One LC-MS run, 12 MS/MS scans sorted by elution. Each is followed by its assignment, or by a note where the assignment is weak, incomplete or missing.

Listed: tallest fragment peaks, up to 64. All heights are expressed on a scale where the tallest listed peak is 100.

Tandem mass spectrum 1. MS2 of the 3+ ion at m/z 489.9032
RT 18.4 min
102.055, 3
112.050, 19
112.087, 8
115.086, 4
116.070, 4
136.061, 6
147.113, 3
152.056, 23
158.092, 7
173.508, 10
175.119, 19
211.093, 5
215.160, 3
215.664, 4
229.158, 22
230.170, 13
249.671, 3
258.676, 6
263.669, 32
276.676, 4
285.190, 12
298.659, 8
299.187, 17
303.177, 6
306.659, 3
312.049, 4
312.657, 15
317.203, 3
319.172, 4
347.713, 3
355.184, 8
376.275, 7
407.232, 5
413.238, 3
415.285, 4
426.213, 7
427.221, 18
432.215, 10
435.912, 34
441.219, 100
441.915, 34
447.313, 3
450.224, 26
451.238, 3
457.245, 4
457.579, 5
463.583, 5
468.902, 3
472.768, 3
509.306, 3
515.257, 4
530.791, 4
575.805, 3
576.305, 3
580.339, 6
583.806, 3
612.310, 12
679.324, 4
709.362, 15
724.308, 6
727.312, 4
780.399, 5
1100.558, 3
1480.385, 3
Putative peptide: (+229.16)-ARS(+79.97)APPM(+15.99)EGAR, probability 99%
Fragment matches:
102.06 E immonium
112.09 R-NH3 immonium
158.09 y1-NH3+
175.12 y1+
229.16 b2++
230.17 whole tag
263.67 b3-H3PO4++
299.19 b4-H3PO4++
303.18 y3+
312.66 b3++
347.71 b5-H3PO4++
432.22 y4+
457.25 precursor-H3PO4+++
457.58 precursor-H3PO4+++ isotope
515.26 y5-CH4SO+
612.31 y6-CH4SO+
709.36 y7-CH4SO+
780.40 y8-CH4SO+

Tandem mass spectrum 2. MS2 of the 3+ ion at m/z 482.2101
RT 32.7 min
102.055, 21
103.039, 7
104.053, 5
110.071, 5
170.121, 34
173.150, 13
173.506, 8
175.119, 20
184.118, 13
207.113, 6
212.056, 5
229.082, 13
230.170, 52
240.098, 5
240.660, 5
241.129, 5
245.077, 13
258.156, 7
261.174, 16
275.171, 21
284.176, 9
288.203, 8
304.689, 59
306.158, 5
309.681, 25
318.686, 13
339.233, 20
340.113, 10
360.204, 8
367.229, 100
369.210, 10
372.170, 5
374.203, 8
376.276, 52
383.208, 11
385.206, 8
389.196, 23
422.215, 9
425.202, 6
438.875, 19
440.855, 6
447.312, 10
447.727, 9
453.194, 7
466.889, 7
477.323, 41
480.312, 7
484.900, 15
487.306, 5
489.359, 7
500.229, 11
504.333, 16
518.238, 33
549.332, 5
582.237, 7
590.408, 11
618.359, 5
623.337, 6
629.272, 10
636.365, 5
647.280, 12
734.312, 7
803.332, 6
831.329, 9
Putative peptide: (+229.16)-HLS(+79.97)SEEM(+15.99)MR, probability 65%; or (+229.16)-HLSS(+79.97)EEM(+15.99)MR, probability 25%; or (+229.16)-HLSS(+79.97)EEMM(+15.99)R, probability 5%
Fragment matches for the first candidate:
102.06 E immonium
104.05 M immonium
110.07 H immonium
175.12 y1+
184.12 b1++
230.17 whole tag
240.66 b2++
275.17 b3-H3PO4++
306.16 y2+
318.69 b4-H3PO4++
339.23 a1+
367.23 b1+
383.21 b5-H3PO4++
389.20 y3-CH4SO+
447.73 b6-H3PO4++
453.19 y3+
480.31 b2+
518.24 y4-CH4SO+
549.33 b3-H3PO4+
582.24 y4+
636.37 b4-H3PO4+
647.28 y5-CH4SO+
734.31 y6-CH4SO+

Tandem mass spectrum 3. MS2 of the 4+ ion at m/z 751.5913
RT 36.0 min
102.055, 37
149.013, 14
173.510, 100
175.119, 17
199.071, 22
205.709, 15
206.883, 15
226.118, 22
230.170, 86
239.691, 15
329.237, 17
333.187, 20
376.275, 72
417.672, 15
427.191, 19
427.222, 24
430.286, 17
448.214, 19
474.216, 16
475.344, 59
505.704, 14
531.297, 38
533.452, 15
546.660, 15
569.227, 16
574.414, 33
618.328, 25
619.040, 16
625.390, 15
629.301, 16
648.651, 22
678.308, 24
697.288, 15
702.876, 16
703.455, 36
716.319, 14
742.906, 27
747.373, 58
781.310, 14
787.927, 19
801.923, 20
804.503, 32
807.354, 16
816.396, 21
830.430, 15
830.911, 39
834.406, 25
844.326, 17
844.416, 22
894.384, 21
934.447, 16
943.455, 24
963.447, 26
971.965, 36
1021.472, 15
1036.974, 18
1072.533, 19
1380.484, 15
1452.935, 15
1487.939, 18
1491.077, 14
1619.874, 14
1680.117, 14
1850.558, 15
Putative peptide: (+229.16)-VSDSESEGPQK(+229.16)GPAS(+79.97)DSETEDASR, probability 95%; or (+229.16)-VSDSESEGPQK(+229.16)GPASDS(+79.97)ETEDASR, probability 5%
Fragment matches for the first candidate:
102.06 E immonium
175.12 y1+
226.12 internal-GPA
230.17 whole tag
329.24 b1+
333.19 y3+
448.21 y4+
531.30 b3+
618.33 b4+
678.31 y6+
747.37 b5+
801.92 b11++
807.35 y7+
816.40 b6-H2O+
830.43 b12++
830.91 y14-H3PO4++
834.41 b6+
894.38 y8+
943.46 y16-H3PO4++
963.45 b7+
971.97 y17-H3PO4++

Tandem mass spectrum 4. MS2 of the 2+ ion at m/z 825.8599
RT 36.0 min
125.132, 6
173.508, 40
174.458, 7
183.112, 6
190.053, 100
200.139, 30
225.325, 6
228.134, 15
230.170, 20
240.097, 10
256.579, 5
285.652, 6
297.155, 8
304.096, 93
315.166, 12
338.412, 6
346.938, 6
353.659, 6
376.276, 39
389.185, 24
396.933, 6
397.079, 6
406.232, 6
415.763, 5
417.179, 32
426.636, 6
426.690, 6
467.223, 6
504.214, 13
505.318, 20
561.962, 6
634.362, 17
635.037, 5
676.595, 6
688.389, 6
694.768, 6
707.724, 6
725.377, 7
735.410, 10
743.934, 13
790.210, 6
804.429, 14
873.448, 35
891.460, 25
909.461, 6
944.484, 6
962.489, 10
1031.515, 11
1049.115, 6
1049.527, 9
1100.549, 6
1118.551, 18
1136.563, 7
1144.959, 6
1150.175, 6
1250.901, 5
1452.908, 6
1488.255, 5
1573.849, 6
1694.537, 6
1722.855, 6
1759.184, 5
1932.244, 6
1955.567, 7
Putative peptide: (+42.01)-M(+15.99)NLSSASS(+79.97)TEEK(+229.16), probability 75%; or (+42.01)-M(+15.99)NLSSAS(+79.97)STEEK(+229.16), probability 15%; or (+42.01)-M(+15.99)NLSS(+79.97)ASSTEEK(+229.16), probability 5%
Fragment matches for the first candidate:
190.05 b1+
200.14 internal-NL-CO
228.13 internal-NL
230.17 whole tag
240.10 b2-CH4SO+
297.16 internal-NLS-H2O
304.10 b2+
315.17 internal-NLS
376.28 y1+
389.19 a3+
417.18 b3+
504.21 b4+
505.32 y2+
634.36 y3+
735.41 y4+
804.43 y5-H3PO4+
891.46 y6-H3PO4+
1049.53 y8-H3PO4+
1136.56 y9-H3PO4+

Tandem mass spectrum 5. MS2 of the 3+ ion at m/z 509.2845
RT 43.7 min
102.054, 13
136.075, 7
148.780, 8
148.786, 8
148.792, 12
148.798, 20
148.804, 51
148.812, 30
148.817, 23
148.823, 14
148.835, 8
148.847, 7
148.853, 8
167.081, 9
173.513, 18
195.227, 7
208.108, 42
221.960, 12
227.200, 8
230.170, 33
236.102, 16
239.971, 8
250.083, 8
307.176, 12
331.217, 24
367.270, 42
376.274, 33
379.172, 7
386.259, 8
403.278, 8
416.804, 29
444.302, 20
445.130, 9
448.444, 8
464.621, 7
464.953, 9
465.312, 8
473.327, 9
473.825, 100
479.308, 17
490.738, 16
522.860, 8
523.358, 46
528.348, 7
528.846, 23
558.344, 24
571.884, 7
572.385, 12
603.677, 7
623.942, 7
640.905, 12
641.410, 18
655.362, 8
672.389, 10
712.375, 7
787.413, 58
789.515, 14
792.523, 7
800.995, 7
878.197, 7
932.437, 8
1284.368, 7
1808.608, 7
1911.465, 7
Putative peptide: (+42.01)-SSS(+79.97)PVNVK(+229.16)K(+229.16), probability 80%; or (+42.01)-SS(+79.97)SPVNVK(+229.16)K(+229.16), probability 10%; or (+42.01)-S(+79.97)SSPVNVK(+229.16)K(+229.16), probability 10%
Fragment matches for the first candidate:
102.05 a1+
230.17 whole tag
367.27 y2++
376.27 y1+
416.80 y3++
465.31 y4-NH3++
473.83 y4++
523.36 y5++
571.88 y6++

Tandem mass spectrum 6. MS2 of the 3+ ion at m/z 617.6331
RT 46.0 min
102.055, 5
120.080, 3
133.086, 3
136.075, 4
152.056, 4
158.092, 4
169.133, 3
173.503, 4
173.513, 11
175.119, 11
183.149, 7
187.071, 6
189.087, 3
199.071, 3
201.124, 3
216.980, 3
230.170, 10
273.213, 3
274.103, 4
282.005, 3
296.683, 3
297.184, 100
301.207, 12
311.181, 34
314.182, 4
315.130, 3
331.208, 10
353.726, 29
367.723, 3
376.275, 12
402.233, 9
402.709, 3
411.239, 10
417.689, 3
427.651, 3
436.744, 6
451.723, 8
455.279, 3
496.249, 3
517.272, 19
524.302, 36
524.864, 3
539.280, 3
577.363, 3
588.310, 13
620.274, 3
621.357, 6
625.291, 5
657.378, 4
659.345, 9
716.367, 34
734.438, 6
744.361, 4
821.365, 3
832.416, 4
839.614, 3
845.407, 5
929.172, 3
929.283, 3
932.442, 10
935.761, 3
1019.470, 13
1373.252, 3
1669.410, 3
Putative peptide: (+229.16)-APGS(+79.97)PLSSEGAAGEGVR, probability 99%
Fragment matches:
102.06 E immonium
158.09 y1-NH3+
175.12 y1+
230.17 whole tag
273.21 a1+
274.10 internal-SEG
301.21 b1+
314.18 y3-NH3+
315.13 internal-AGEG
331.21 y3+
455.28 b3+
517.27 y5+
524.30 b4-H3PO4+
588.31 y6+
621.36 b5-H3PO4+
659.35 y7+
716.37 y8+
734.44 b6-H3PO4+
832.42 b6+
845.41 y9+
932.44 y10+
1019.47 y11+

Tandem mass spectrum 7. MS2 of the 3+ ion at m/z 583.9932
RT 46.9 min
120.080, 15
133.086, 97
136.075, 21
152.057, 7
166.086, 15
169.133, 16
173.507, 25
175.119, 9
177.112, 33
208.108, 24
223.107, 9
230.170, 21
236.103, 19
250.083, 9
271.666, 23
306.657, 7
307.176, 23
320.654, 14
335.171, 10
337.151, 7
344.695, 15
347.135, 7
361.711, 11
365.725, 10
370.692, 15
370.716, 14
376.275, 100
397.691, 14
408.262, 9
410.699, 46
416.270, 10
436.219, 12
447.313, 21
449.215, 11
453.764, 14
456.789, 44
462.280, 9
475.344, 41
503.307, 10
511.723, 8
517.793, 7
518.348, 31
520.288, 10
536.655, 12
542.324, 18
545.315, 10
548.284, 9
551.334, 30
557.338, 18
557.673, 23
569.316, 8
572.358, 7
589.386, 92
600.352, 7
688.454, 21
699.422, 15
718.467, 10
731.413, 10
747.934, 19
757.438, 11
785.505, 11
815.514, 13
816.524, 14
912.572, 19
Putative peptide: (+229.16)-SRS(+79.97)PTPPSIAAK(+229.16), probability 80%; or (+229.16)-S(+79.97)RSPTPPSIAAK(+229.16), probability 15%
Fragment matches for the first candidate:
230.17 whole tag
271.67 b3-H3PO4++
320.65 b3++
370.72 b5-H3PO4++
376.28 y1+
408.26 y6++
410.70 b5-H2O++
447.31 y2+
456.79 y7++
518.35 y3+
542.32 b3-H3PO4+
551.33 precursor-H3PO4+++
718.47 y5+
815.51 y6+
816.52 y6+ isotope
912.57 y7+

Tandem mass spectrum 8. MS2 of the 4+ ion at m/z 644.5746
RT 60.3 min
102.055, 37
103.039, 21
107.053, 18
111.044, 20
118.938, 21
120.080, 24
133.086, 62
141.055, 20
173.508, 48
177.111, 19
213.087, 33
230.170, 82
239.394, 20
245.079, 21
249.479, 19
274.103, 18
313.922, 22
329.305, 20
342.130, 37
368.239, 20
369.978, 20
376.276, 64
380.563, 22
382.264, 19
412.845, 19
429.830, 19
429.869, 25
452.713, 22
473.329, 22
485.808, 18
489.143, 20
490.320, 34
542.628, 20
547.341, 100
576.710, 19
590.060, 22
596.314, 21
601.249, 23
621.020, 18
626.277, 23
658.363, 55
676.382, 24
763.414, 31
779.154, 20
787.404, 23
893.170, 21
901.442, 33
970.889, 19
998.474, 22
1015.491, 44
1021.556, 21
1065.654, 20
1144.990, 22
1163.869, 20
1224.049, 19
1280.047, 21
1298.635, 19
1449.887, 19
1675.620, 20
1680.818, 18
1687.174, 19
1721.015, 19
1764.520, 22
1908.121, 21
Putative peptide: (+229.16)-AIEDEGGNPDEIEITSEGNK(+229.16), probability 90%
Fragment matches:
102.06 E immonium
230.17 whole tag
274.10 internal-SEG
342.13 internal-PDE
376.28 y1+
490.32 y2+
547.34 y3+
658.36 b4+
676.38 y4+
763.41 y5+
787.40 b5+
901.44 b7+
1015.49 b8+

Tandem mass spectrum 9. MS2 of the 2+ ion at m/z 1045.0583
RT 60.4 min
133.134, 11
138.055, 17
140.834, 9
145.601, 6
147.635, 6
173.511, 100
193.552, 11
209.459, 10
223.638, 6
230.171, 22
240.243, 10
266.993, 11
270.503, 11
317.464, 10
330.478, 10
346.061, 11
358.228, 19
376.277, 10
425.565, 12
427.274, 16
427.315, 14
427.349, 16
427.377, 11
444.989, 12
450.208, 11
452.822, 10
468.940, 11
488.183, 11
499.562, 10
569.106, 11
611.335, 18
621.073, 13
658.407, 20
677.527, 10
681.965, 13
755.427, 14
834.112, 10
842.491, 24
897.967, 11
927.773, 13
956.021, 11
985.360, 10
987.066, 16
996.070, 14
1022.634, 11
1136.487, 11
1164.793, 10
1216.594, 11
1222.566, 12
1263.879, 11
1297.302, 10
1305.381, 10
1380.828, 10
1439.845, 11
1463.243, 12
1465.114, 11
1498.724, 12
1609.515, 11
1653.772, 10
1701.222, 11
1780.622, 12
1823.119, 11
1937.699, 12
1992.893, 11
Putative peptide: (+229.16)-GAPSS(+79.97)PATGVLPSPQGK(+229.16), probability 70%; or (+229.16)-GAPS(+79.97)SPATGVLPSPQGK(+229.16), probability 15%; or anything else, probability 15%
Fragment matches for the first candidate:
230.17 whole tag
358.23 b2+
376.28 y1+
611.34 b5-H3PO4+
658.41 y4+
842.49 y6+
996.07 precursor-H3PO4++

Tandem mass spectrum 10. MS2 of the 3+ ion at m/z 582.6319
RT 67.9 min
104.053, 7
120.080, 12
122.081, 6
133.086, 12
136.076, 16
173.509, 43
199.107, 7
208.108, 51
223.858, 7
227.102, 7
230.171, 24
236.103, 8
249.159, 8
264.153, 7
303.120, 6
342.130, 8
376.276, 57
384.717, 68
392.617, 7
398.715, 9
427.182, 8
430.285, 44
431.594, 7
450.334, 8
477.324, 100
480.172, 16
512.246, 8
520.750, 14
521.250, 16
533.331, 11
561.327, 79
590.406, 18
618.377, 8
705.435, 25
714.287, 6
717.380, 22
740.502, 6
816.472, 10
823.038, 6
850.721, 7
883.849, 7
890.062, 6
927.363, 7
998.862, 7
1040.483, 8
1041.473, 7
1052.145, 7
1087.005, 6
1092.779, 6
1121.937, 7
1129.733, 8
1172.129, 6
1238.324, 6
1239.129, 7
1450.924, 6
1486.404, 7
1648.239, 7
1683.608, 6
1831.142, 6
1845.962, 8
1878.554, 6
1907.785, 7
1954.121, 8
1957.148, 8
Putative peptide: (+229.16)-SLMSS(+79.97)PEDLTK(+229.16), probability 85%; or (+229.16)-SLMS(+79.97)SPEDLTK(+229.16), probability 10%
Fragment matches for the first candidate:
104.05 M immonium
230.17 whole tag
342.13 internal-PED
376.28 y1+
430.29 b2+
477.32 y2+
533.33 a3+
561.33 b3+
590.41 y3+
705.44 y4+
717.38 b5-H3PO4+
816.47 y5-H2O+

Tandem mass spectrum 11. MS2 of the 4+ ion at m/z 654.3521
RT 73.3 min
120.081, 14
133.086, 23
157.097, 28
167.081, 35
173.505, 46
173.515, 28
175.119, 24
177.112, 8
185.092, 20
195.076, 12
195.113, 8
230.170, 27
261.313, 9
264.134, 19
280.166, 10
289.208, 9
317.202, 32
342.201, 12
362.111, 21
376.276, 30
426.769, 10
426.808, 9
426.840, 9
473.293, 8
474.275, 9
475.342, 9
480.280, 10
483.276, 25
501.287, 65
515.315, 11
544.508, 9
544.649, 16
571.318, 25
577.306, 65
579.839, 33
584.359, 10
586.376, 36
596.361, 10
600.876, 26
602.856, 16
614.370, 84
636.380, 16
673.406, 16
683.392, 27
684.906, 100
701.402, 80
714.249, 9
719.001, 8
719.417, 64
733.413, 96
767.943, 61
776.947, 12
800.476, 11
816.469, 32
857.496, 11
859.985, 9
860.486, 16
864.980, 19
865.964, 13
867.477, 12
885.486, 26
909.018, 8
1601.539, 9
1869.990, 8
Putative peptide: (+229.16)-SPSLSPSPPS(+79.97)PLEK(+229.16)TPLGER, probability 99%
Fragment matches:
157.10 internal-PS-CO
167.08 internal-PS-H2O
175.12 y1+
185.09 internal-PS
195.11 internal-PP
230.17 whole tag
289.21 a1+
317.20 b1+
362.11 internal-PPS(+79.97)
473.29 a3+
483.28 b3-H2O+
501.29 b3+
515.32 y7++
571.32 y5+
577.31 y13+++
579.84 y8++
586.38 a4+
596.36 b4-H2O+
614.37 b4+
636.38 y9++
673.41 a5+
683.39 b5-H2O+
684.91 y10++
701.40 b5+
719.42 y11-H3PO4++
767.94 y12-H3PO4++
816.47 y13-H3PO4++
857.50 a7+
859.99 y14-H3PO4++
860.49 y14-H3PO4++ isotope
867.48 b7-H2O+
885.49 b7+

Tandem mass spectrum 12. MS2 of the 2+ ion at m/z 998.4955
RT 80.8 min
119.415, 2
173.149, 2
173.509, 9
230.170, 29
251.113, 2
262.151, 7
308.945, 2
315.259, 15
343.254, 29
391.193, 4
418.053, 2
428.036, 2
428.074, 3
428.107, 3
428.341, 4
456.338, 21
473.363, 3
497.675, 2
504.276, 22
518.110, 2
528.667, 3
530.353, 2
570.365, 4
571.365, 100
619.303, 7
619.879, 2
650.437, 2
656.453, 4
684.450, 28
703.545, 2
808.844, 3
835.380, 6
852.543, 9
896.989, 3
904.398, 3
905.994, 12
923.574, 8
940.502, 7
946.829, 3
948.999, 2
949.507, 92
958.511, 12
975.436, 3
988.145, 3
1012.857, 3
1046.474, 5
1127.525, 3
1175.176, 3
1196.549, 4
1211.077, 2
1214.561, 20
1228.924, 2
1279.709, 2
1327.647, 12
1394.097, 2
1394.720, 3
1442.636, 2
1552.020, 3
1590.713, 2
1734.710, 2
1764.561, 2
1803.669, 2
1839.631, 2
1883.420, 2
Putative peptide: (+229.16)-LLDLPAAAS(+79.97)SEDIERS, probability 95%
Fragment matches:
230.17 whole tag
262.15 y2+
315.26 a1+
343.25 b1+
391.19 y3+
428.34 a2+
456.34 b2+
504.28 y4+
571.37 b3+
619.30 y5+
656.45 a4+
684.45 b4+
835.38 y7+
852.54 b6+
896.99 b15-H3PO4++
904.40 y8-H3PO4+
923.57 b7+
949.51 precursor-H3PO4++
975.44 y9-H3PO4+
1046.47 y10-H3PO4+
1214.56 y12-H3PO4+
1279.71 b11-H3PO4+
1327.65 y13-H3PO4+

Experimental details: Sample from Homo sapiens. The sample: material: pituitary tumour tissue; clinical group: non-functioning pituitary tumour; extract: TiO2 phosphopeptide enrichment; tmt channels: non-invasive/non-recurrent (126), invasive (127, 129), recurrent (130); fraction: bRPLC fraction 4. Proteins were subjected to digestion with trypsin. Note that the data were acquired on LTQ Orbitrap with HCD fragmentation.